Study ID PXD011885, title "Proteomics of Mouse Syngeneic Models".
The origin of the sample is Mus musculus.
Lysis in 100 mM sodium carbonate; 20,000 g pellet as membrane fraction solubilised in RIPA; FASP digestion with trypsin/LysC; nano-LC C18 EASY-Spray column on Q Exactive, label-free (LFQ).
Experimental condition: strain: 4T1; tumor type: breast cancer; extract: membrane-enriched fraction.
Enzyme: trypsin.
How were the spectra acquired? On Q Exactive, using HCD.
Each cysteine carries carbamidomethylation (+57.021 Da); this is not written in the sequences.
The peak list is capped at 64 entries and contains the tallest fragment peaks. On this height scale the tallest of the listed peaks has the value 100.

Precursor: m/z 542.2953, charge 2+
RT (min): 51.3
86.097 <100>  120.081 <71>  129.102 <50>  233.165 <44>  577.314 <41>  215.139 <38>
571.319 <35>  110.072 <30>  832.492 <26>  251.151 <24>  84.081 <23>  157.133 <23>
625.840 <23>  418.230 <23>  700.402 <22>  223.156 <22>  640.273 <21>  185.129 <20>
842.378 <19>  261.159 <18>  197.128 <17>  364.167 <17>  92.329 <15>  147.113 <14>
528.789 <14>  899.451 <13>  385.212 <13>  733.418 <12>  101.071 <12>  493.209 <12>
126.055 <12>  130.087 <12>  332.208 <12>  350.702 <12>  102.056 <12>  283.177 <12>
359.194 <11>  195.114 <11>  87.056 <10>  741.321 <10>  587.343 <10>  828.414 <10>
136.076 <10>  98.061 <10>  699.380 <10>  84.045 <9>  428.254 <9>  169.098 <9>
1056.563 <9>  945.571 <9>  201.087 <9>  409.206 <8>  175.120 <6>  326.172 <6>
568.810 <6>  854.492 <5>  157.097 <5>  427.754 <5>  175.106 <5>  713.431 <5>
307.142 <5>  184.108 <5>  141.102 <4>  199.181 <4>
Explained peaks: 175.120 y1; 571.319 y5; 699.380 y6; 828.414 y7; 899.451 y8; 185.129 b2; 385.212 b4; 157.133 a2; 84.045 E-H2O immonium; 86.097 L/I immonium; 101.071 Q immonium; 102.056 E immonium
ID: ALAEQPEGLR
ID confidence: 99%
PTMs: none
Chemical formula: C46H78N14O16
Theoretical neutral mass: 1082.5720 Da
Mass error: +3.7 ppm
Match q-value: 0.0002
Source protein: Prominin-2 (Prom2, Q3UUY6)
Taxon: Mus musculus
Precursor neutral mass: 1082.576 Da
Looks chimeric with: EITTFEGCK, 2+, precursor 542.75. Ions: 147.113 y1; 307.142 y2; 364.167 y3; 493.209 y4; 640.273 y5; 741.321 y6